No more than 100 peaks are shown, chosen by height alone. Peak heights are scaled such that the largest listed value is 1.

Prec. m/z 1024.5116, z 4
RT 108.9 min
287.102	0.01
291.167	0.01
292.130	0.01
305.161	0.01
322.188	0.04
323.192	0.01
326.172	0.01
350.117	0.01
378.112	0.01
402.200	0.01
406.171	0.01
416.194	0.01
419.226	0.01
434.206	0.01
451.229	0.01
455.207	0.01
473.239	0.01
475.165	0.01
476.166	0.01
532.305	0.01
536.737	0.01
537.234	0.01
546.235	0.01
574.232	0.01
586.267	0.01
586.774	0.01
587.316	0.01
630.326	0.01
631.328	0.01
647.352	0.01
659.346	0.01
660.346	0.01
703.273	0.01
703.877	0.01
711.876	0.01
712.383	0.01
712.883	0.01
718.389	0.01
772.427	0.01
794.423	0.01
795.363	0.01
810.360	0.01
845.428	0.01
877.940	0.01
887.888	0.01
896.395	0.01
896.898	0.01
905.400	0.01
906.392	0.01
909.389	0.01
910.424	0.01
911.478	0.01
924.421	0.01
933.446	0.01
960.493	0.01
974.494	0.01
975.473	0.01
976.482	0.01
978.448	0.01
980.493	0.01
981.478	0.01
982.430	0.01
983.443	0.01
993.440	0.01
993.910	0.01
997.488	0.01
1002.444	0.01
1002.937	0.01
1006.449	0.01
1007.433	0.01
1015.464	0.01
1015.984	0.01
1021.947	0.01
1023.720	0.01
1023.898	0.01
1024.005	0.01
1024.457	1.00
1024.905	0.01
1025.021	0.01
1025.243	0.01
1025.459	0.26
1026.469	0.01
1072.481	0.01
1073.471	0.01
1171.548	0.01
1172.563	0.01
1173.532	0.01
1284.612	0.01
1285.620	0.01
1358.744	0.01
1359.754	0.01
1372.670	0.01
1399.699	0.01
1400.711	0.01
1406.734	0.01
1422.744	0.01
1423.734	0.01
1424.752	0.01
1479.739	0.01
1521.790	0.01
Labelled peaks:
659.346 y7
772.427 y8
1422.744 y14
711.876 y14(2+)
1521.790 y15
795.363 b6
909.389 b7
455.207 b7(2+)
1072.481 b8
536.737 b8(2+)
1171.548 b9
586.267 b9(2+)
1284.612 b10
877.940 b15(2+)
1173.532 b20(2+)
473.239 y5-18
1358.744 y14-64
537.234 b8(2+) iso1
586.774 b9(2+) iso1
660.346 y7 iso1
712.383 y14(2+) iso1
712.883 y14(2+) iso2
1285.620 b10 iso1
1359.754 y14-64 iso1
Best candidate: H(cam)VC(cam)NNLNYVISGINVYNQDADIVPVVM(ox)AHLPAGTSAR, probability 35% or (cam)-HVC(cam)NNLNYVISGINVYNQDADIVPVVM(ox)AHLPAGTSAR, probability 5%
These differ only in where the modification sits.

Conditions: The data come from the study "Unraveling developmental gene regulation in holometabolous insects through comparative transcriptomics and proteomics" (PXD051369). Sample species: Bombyx mori. Proteins were subjected to digestion with trypsin. Setup: Orbitrap Exploris 480, HCD.